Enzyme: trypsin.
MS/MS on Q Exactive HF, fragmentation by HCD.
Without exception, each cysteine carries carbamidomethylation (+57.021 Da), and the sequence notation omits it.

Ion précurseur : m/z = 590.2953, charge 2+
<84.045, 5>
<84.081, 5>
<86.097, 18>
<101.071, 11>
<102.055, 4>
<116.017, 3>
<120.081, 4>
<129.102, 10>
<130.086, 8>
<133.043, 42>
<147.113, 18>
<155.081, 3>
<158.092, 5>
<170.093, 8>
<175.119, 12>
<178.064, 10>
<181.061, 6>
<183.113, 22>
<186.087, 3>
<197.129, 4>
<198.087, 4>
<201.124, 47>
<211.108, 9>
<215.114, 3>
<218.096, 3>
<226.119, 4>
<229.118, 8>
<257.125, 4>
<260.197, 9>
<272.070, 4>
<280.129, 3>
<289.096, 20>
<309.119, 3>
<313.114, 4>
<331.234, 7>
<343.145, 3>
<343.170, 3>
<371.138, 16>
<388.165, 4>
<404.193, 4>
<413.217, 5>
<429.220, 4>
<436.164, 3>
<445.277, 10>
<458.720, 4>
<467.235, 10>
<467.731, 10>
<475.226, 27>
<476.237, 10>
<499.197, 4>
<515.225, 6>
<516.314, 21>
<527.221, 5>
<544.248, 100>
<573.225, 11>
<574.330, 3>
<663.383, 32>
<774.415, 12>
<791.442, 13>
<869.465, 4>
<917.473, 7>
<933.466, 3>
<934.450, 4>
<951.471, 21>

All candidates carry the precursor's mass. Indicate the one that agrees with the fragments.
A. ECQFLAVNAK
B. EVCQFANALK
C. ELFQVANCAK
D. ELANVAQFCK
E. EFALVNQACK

B; EVCQFANALK.

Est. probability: 0.99
Explained peaks:
| m/z | ion |
|---|---|
| 84.05 | Imm-E-H2O |
| 84.08 | Imm-K-NH3 |
| 86.10 | Imm-L/I |
| 101.07 | Imm-Q |
| 102.06 | a1 |
| 120.08 | Imm-F |
| 129.10 | y1-H2O |
| 130.09 | y1-NH3 |
| 133.04 | Imm-C(cam) |
| 147.11 | y1 |
| 158.09 | int(AN-CO) |
| 186.09 | int(AN) |
| 201.12 | a2 |
| 211.11 | b2-H2O |
| 229.12 | b2 |
| 257.13 | int(ANA) |
| 260.20 | y2 |
| 289.10 | int(CQ) |
| 331.23 | y3 |
| 371.14 | b3-H2O |
| 388.17 | int(VCQ) |
| 404.19 | int(FANA) |
| 436.16 | int(CQF) |
| 445.28 | y4 |
| 467.73 | y8-NH3++ |
| 476.24 | y8++ |
| 499.20 | b4-H2O |
| 516.31 | y5 |
| 663.38 | y6 |
| 774.42 | y7-NH3 |
| 791.44 | y7 |
| 934.45 | y8-NH3 |
| 951.47 | y8 |